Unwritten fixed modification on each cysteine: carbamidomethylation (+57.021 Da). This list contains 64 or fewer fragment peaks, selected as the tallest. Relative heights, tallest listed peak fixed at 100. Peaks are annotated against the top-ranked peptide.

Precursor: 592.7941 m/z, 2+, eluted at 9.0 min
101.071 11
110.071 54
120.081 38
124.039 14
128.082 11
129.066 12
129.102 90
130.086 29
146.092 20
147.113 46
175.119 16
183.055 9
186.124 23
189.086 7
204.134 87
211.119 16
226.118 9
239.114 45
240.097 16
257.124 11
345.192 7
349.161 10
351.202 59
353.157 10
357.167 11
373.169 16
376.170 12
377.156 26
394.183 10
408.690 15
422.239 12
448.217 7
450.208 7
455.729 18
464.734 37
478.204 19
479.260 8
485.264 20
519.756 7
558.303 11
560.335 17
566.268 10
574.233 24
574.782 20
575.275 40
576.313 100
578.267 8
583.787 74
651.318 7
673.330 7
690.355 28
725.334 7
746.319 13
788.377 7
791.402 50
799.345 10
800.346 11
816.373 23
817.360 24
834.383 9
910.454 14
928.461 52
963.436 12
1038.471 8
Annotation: a1 at 101.071, H immonium at 110.071, F immonium at 120.081, int. GA at 129.066, y1-H2O at 129.102, y1-NH3 at 130.086, y1 at 147.113, y2-H2O at 186.124, y2 at 204.134, int. PGA at 226.118, b2-H2O at 239.114, b2-NH3 at 240.097, b2 at 257.124, y3 at 351.202, int. HTN at 353.157, b7-H2O++ at 373.169, b3-H2O at 376.170, b3-NH3 at 377.156, b3 at 394.183, b8-H2O++ at 408.690, y4 at 422.239, int. HTNP at 450.208, y9-H2O++ at 455.729, y9++ at 464.734, b4-NH3 at 478.204, y5 at 479.260, y10-H2O++ at 519.756, y6 at 576.313, p-H2O++ at 583.787, y7-NH3 at 673.330, y7 at 690.355, b7-NH3 at 746.319, y8 at 791.402, b8-H2O at 816.373, b8-NH3 at 817.360, b8 at 834.383, y9-H2O at 910.454, y9 at 928.461, b9-H2O at 963.436, b10 at 1038.471
Top candidate: QQHTNPGAFGK
Estimated confidence: 99%
Next best: nothing close
Chemical formula: C51H77N17O16
Monoisotopic mass: 1183.5734 Da
Share of listed intensity explained: 78%
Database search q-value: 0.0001
Organism: Homo sapiens
Order not fixed by the main ion series: none

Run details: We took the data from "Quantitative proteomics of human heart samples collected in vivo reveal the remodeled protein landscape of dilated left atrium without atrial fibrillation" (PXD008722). The sample derives from Homo sapiens. The sample: material: right atrium biopsy; clinical group: mitral valve regurgitation; fraction: 9. enzyme=trypsin. Recorded with HCD fragmentation (instrument: Q Exactive).